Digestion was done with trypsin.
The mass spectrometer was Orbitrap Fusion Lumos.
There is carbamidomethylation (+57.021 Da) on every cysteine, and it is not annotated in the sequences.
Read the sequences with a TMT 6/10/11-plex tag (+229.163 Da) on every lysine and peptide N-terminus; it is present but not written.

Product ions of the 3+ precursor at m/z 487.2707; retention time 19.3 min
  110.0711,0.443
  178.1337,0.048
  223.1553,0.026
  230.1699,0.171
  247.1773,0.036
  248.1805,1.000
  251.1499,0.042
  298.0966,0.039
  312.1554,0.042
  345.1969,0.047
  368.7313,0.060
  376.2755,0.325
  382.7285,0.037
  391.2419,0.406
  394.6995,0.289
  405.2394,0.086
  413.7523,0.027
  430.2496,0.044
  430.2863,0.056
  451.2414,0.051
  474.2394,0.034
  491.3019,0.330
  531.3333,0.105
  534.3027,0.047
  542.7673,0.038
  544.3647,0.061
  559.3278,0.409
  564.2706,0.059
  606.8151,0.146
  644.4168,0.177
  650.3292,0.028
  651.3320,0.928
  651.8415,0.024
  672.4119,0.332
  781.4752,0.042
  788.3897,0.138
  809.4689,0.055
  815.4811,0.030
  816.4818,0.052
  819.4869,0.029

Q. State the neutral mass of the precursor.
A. 1458.790 Da, the result of (m/z minus 1.00728) times 3.

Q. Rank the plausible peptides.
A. LSELHCDK
Confidence in the match: 99%

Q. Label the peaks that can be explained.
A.
ion	m/z
immonium H	110.0711
internal-LH-CO	223.1553
tag ion	230.1699
internal-LH	251.1499
internal-HC	298.0966
y1	376.2755
y4(2+)	394.6995
b5(2+)	405.2394
b2	430.2863
y5(2+)	451.2414
y2	491.3019
a3	531.3333
b7(2+)	542.7673
b3	559.3278
a4	644.4168
y3	651.3320
b4	672.4119
a5	781.4752
y4	788.3897
b5	809.4689

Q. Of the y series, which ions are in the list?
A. y1, y2, y3, y4 and y5.